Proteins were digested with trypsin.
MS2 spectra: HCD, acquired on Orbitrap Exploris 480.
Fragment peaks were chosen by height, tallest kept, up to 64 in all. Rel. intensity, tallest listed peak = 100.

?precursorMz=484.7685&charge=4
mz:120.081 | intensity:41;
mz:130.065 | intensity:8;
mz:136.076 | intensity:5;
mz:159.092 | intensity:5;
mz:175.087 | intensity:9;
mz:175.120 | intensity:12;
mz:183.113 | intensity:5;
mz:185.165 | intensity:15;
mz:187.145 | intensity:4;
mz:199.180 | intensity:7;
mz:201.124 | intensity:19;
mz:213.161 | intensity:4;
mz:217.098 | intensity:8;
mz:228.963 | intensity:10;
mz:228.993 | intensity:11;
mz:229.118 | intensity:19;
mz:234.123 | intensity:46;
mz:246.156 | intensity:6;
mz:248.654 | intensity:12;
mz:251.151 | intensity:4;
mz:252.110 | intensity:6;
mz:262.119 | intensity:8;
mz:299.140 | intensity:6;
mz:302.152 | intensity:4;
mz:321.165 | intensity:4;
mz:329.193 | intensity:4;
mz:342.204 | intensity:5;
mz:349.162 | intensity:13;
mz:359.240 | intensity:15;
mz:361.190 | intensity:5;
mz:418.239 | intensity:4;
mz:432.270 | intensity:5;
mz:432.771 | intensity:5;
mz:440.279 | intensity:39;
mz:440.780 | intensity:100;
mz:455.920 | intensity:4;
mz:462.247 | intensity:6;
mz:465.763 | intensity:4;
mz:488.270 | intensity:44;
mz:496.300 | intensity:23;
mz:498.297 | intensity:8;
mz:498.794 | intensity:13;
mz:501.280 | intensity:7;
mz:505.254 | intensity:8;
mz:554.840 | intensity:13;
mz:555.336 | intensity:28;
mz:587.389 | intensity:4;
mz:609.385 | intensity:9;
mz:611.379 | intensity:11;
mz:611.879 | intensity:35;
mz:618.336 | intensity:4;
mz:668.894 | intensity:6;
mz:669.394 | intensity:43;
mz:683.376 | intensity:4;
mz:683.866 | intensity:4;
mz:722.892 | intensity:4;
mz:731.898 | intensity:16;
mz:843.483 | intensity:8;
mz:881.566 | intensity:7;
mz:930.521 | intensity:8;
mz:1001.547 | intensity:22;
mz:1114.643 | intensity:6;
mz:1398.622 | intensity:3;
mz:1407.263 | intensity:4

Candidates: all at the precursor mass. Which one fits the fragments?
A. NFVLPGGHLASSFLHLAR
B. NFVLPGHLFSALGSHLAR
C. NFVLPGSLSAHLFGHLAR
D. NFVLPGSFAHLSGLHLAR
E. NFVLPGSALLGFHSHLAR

Option A. Totals of matched b and y ions: 18 for A, 11 for B, 11 for C, 12 for D and 11 for E.

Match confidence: 99%
Annotation:
m/z 175.120: y1
m/z 246.156: y2
m/z 359.240: y3
m/z 496.300: y4
m/z 248.654: y4^2+
m/z 609.385: y5
m/z 843.483: y7
m/z 930.521: y8
m/z 465.763: y8^2+
m/z 1001.547: y9
m/z 501.280: y9^2+
m/z 1114.643: y10
m/z 683.376: y13^2+
m/z 455.920: y13^3+
m/z 731.898: y14^2+
m/z 488.270: y14^3+
m/z 262.119: b2
m/z 361.190: b3
m/z 722.892: y14-H2O^2+
m/z 234.123: a2
m/z 252.110: int. GGH
m/z 349.162: int. PGGH
m/z 462.247: int. PGGHL
m/z 120.081: imm. F